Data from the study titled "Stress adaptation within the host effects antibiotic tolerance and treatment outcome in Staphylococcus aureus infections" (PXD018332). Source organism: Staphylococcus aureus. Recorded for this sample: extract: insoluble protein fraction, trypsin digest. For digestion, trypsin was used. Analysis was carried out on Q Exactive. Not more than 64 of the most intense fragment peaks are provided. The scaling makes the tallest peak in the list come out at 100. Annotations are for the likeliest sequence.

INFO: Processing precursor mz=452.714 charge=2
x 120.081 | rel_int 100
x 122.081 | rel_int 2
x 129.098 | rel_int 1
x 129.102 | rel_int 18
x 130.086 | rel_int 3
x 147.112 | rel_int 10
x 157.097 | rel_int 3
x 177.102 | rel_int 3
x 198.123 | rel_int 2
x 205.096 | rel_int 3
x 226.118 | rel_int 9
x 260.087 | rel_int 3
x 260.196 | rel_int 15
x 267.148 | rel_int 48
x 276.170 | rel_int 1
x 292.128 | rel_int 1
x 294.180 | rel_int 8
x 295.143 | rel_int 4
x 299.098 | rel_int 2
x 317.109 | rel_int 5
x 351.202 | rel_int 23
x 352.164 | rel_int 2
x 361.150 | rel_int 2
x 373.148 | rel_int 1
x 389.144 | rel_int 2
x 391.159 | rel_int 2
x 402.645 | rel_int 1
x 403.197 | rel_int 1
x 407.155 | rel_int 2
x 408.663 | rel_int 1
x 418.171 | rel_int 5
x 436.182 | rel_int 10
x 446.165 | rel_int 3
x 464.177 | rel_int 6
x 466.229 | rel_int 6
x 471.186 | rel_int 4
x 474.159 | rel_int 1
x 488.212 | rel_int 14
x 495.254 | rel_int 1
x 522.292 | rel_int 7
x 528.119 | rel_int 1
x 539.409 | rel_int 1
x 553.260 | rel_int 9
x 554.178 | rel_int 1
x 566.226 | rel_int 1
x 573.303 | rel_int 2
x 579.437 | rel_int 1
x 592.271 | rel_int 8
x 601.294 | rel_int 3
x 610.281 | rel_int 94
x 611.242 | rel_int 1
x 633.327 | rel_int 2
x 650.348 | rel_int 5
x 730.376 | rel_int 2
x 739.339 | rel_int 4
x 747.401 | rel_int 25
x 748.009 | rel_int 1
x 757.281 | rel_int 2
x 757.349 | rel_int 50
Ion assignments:
* 147.112 = y1 +K
* 294.180 = y2 +F
* 351.202 = y3 +G
* 466.229 = y4 +D
* 553.260 = y5 +S
* 610.281 = y6 +G
* 757.349 = y7 +F
* 295.143 = b2 +FF
* 352.164 = b3 +G
* 611.242 = b6 +SDG
* 129.102 = y1-H2O
* 130.086 = y1-NH3
* 276.170 = y2-H2O
* 592.271 = y6-H2O
* 739.339 = y7-H2O
* 267.148 = a2
* 177.102 = int FG-CO
* 205.096 = int FG
* 260.087 = int GSD
* 292.128 = int FGS
* 317.109 = int GSDG
* 407.155 = int FGSD
* 120.081 = Imm-F
Proposed peptide: FFGSDGFK
Certainty: secure
Runners-up: none
Monoisotopic mass: 903.4127 Da | Matched intensity: 74% | Backbone bonds with an ion: 7 of 7 | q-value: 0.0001 | Protein match: Phosphoglucosamine mutase (glmM, P65704) | Measured neutral mass: 903.413 Da